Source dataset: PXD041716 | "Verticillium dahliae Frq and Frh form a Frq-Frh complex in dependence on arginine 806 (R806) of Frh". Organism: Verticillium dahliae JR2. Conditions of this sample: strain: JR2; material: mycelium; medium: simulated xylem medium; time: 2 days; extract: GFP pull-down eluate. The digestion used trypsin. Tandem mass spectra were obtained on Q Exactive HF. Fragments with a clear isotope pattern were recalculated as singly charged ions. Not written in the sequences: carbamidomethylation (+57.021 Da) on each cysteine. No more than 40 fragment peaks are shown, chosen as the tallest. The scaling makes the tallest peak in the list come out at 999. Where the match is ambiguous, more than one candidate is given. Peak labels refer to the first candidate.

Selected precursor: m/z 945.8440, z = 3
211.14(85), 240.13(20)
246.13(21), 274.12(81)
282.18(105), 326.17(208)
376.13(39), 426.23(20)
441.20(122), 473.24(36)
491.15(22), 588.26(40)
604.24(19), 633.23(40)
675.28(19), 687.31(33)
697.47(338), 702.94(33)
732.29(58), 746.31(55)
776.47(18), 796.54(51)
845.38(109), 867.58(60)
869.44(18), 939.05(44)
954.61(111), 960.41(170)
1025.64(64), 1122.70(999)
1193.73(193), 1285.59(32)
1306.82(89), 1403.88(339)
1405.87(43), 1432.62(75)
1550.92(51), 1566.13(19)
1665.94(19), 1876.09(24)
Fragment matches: 697.47 y6; 796.54 y7; 867.58 y8; 954.61 y9; 1025.64 y10; 1122.70 y11; 1193.73 y12; 1306.82 y13; 1403.88 y14; 1550.92 y15; 1876.09 y18; 274.12 b2; 604.24 b6; 675.28 b7; 746.31 b8; 845.38 b9; 960.41 b10; 1432.62 b14; 246.13 a2; 211.14 int. PI; 240.13 int. APA; 282.18 int. PIA; 326.17 int. DPI; 376.13 int. CGSA; 426.23 int. PASAV; 441.20 int. DPID; 473.24 int. PIDF
Candidate: ICGSADAAVDPIDFPIAPASAVPIALKR
Probability: 99%
Monoisotopic mass: 2834.5001 Da
Mass error: +3.6 ppm
Order taken from the database: I1-C2, G3-D6, P11-D13, P23-R28